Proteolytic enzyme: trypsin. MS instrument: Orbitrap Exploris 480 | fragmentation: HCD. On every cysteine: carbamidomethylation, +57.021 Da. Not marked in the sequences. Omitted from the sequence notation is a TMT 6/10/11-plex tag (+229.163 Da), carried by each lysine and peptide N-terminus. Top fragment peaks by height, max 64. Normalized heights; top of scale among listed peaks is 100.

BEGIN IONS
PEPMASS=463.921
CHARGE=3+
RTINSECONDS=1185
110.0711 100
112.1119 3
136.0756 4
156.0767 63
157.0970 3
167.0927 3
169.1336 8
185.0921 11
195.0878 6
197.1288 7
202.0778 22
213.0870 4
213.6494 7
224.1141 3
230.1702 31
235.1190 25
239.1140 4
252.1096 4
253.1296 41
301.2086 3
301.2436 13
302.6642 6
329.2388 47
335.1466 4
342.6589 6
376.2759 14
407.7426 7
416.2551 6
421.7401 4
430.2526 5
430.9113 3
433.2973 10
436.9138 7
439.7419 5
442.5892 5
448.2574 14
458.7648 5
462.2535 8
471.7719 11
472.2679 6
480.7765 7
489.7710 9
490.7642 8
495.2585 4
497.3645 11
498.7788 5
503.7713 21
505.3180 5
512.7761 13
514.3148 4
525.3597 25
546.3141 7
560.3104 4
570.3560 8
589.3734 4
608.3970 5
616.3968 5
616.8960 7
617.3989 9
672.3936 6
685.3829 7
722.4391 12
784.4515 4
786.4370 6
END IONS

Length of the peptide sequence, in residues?
Residues: 10.

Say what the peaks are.
156.0767: y1 +H
253.1296: y2 +P
302.6642: y5^2 +HTI
329.2388: b1 +V
525.3597: b3 +PV
672.3936: b4 +M[+15.9949]
786.4370: b5 +N
462.2535: b6^2 +H
512.7761: b7^2 +T
235.1190: y2-H2O
608.3970: b4-CH4SO
722.4391: b5-CH4SO
503.7713: b7-H2O^2
560.3104: b8-H2O^2
301.2436: a1
497.3645: a3
442.5892: p-CH4SO^3
169.1336: internal PV-CO
197.1288: internal PV
224.1141: internal NH-CO
239.1140: internal HT
252.1096: internal NH
110.0711: immonium H
230.1702: cleaved tag

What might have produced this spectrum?
VPVM[+15.9949]NHTIPH (prob. 99%)

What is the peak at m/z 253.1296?
Assignment for m/z 253.1296: y2, i.e. the last 2 residues (PH), charge 1+.

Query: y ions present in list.
y1, y2 and y5.